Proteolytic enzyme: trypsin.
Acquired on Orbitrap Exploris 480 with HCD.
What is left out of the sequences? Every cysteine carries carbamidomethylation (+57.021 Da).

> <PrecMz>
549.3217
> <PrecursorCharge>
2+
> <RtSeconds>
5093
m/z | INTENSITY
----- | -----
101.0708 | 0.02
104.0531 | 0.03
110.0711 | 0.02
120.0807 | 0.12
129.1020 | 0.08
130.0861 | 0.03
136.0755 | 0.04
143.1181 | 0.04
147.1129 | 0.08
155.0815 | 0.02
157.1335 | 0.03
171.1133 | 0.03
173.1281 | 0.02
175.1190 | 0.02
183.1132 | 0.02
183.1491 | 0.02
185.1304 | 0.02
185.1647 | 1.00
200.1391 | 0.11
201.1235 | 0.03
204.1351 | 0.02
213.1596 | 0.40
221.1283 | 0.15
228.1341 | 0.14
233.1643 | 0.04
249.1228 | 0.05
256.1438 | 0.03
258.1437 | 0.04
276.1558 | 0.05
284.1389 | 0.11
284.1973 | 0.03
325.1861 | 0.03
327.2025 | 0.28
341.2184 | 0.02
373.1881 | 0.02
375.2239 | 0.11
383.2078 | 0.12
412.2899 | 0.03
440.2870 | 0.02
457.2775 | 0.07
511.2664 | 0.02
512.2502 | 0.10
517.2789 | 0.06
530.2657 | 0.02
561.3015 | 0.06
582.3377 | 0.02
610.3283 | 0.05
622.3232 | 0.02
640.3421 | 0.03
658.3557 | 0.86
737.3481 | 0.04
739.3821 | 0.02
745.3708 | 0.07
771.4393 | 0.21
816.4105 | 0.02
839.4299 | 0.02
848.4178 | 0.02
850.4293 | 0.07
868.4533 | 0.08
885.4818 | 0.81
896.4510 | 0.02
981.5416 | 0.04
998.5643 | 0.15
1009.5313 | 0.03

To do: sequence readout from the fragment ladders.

A precursor at m/z 549.3217 with charge 2+ means a neutral mass of 1096.629 Da.

The y-ion series, read from the C-terminus, with a start of 19.018 (water plus a proton):
y1 147.1129: +128.0951 = K
y2 276.1558: +129.0429 = E
y3 375.2239: +99.0681 = V
y4 561.3015: +186.0776 = W
y5 658.3557: +97.0542 = P
y6 771.4393: +113.0836 = L/I
y7 885.4818: +114.0425 = N
y8 998.5643: +113.0825 = L/I
From the final y ion to the full peptide (MH+): 99.07 = V

Series: b; read from: N-terminus; start: a proton (1.007):
b2 213.1596: +212.1523 = a gap, perhaps L/I + V
b3 327.2025: +114.0429 = N
b4 440.2870: +113.0845 = L/I

For the matched peptide, VLNLPWVEK, the calculated mass is 1096.628 Da. The ladders do not distinguish L from I.

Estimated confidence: almost certain
Peak labels: [(129.10, "y1-H2O"), (130.09, "y1-NH3"), (147.11, "y1"), (185.16, "a2"), (200.14, "LN-CO internal"), (213.16, "b2"), (228.13, "LN internal"), (256.14, "PW-CO internal"), (258.14, "y2-H2O"), (276.16, "y2"), (284.14, "PW internal"), (325.19, "NLP internal"), (327.20, "b3"), (341.22, "LNL internal"), (375.22, "y3"), (383.21, "PWV internal"), (412.29, "a4"), (440.29, "b4"), (511.27, "NLPW internal"), (512.25, "PWVE internal"), (561.30, "y4"), (640.34, "y5-H2O"), (658.36, "y5"), (771.44, "y6"), (868.45, "y7-NH3"), (885.48, "y7"), (981.54, "y8-NH3"), (998.56, "y8")]
Apparently also in the isolation window: GLLAPMPWSK (2+, m/z 550.30): b2 171.11, b3 284.20, y4 517.28, y6 745.37, y7 816.41